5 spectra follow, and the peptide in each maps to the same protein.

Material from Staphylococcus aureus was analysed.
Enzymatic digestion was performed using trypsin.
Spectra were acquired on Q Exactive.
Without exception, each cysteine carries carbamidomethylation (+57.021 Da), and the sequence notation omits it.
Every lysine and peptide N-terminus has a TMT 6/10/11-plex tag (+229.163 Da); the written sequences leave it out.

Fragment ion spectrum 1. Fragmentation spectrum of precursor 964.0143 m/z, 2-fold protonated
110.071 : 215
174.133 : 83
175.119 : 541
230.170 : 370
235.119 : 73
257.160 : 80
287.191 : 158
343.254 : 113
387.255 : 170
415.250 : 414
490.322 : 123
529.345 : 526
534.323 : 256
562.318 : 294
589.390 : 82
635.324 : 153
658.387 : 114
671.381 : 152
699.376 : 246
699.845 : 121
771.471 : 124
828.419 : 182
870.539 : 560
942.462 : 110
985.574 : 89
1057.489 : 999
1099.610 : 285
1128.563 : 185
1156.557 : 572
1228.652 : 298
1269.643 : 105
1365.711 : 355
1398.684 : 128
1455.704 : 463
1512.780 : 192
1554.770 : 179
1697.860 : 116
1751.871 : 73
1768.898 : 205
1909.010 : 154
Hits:
#1 GQFHENDVIEGVVVR, almost certain
Fragment matches: 110.071: H immonium; 175.119: y1; 230.170: tag ion; 257.160: y2-NH3; 287.191: b1; 387.255: a2; 415.250: b2; 529.345: y5; 534.323: a3; 562.318: b3; 635.324: b9^2; 658.387: y6; 671.381: a4; 699.376: b4; 699.845: b10^2; 771.471: y7; 828.419: b5; 870.539: y8; 942.462: b6; 985.574: y9; 1057.489: b7; 1099.610: y10; 1128.563: a8; 1156.557: b8; 1228.652: y11; 1269.643: b9; 1365.711: y12; 1398.684: b10; 1455.704: b11; 1512.780: y13; 1554.770: b12

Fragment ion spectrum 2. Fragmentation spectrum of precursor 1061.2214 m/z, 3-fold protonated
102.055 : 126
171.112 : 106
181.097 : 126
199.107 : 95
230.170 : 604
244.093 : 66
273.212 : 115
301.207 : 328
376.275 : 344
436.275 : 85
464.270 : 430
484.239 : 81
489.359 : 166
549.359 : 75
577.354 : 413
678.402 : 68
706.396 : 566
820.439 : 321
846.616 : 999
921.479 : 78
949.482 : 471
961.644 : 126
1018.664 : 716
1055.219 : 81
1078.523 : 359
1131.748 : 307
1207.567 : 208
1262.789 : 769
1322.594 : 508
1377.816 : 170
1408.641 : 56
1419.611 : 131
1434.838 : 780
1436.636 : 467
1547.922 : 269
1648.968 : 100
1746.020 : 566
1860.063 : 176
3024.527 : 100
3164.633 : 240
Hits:
#1 AYLENEEEDNPTIGDMIGDKLK, almost certain
Fragment matches: 102.055: E immonium; 171.112: int. IG; 181.097: int. PT-H2O; 199.107: int. PT; 230.170: tag ion; 244.093: int. EN; 273.212: a1; 301.207: b1; 376.275: y1; 436.275: a2; 464.270: b2; 484.239: int. PTIGD; 489.359: y2; 549.359: a3; 577.354: b3; 678.402: a4; 706.396: b4; 820.439: b5; 846.616: y3; 949.482: b6; 961.644: y4; 1018.664: y5; 1055.219: parent-H2O^3; 1078.523: b7; 1131.748: y6; 1207.567: b8; 1262.789: y7; 1322.594: b9; 1377.816: y8; 1408.641: a10; 1419.611: b10-NH3; 1434.838: y9; 1436.636: b10; 1547.922: y10; 1648.968: y11; 1746.020: y12; 1860.063: y13

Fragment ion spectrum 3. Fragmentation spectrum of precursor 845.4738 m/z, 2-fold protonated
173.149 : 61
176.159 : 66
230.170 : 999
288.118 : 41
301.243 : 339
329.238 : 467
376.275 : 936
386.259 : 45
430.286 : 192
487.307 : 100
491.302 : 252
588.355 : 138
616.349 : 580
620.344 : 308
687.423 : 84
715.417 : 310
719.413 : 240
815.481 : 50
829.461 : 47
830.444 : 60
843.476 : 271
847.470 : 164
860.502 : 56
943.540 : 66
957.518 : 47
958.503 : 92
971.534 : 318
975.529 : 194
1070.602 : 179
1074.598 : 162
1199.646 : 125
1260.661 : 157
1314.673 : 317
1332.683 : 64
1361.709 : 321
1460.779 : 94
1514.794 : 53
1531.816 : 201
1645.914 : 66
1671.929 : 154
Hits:
#1 VTGEVQQVEDK, almost certain
Fragment matches: 230.170: tag ion; 288.118: int. TGE; 301.243: a1; 329.238: b1; 376.275: y1; 430.286: b2; 487.307: b3; 491.302: y2; 588.355: a4; 616.349: b4; 620.344: y3; 687.423: a5; 715.417: b5; 719.413: y4; 815.481: a6; 829.461: y5-H2O; 830.444: y5-NH3; 843.476: b6; 847.470: y5; 943.540: a7; 957.518: y6-H2O; 958.503: y6-NH3; 971.534: b7; 975.529: y6; 1070.602: b8; 1074.598: y7; 1199.646: b9; 1260.661: y9; 1314.673: b10; 1361.709: y10

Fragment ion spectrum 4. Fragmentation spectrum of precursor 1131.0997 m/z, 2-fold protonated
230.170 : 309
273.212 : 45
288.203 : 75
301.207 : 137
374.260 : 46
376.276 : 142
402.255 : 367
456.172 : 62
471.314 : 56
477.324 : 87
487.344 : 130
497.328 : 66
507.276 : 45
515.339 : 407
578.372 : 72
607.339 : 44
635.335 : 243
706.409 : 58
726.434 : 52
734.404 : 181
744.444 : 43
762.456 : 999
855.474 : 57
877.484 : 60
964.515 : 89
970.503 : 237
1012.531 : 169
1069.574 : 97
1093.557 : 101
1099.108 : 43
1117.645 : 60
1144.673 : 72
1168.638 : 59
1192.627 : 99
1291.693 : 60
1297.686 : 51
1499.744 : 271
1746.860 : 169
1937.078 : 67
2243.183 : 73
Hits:
#1 ATLPNEDVVESDPSTTK, almost certain
Fragment matches: 230.170: tag ion; 273.212: a1; 301.207: b1; 374.260: a2; 376.276: y1; 402.255: b2; 456.172: int. PNED; 477.324: y2; 487.344: a3; 497.328: b3-H2O; 515.339: b3; 578.372: y3; 726.434: b5; 744.444: y5-H2O; 762.456: y5; 855.474: b6; 877.484: y6; 964.515: y7; 970.503: b7; 1069.574: b8; 1093.557: y8; 1168.638: b9; 1192.627: y9; 1291.693: y10; 1297.686: b10; 1499.744: b12; 1746.860: y14

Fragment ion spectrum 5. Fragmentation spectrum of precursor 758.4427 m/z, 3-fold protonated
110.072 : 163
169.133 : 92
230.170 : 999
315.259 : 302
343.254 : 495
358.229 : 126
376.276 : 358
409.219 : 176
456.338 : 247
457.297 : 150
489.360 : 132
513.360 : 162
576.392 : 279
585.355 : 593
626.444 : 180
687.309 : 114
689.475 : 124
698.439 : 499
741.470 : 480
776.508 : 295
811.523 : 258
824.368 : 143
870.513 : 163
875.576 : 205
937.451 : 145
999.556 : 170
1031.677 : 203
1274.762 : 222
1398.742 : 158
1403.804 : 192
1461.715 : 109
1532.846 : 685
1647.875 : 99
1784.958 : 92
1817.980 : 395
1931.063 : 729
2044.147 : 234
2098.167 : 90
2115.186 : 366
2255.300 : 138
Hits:
#1 ILGIDEENERVSLSIK, almost certain
Fragment matches: 230.170: tag ion; 315.259: a1; 343.254: b1; 376.276: y1; 456.338: b2; 489.360: y2; 513.360: b3; 576.392: y3; 626.444: b4; 689.475: y4; 741.470: b5; 776.508: y5; 870.513: b6; 875.576: y6; 999.556: b7; 1031.677: y7; 1274.762: y9; 1398.742: b10; 1403.804: y10; 1532.846: y11; 1647.875: y12; 1784.958: b14; 1817.980: y14; 1931.063: y15

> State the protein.
Small ribosomal subunit protein bS1 (rpsA, Q99U14).

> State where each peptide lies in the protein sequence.
VTGEVQQVEDK (19-29), GQFHENDVIEGVVVR (274-288), ILGIDEENERVSLSIK (333-348), ATLPNEDVVESDPSTTK (349-365), AYLENEEEDNPTIGDMIGDKLK (366-387).

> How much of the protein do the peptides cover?
Coverage 21% (81/391 residues).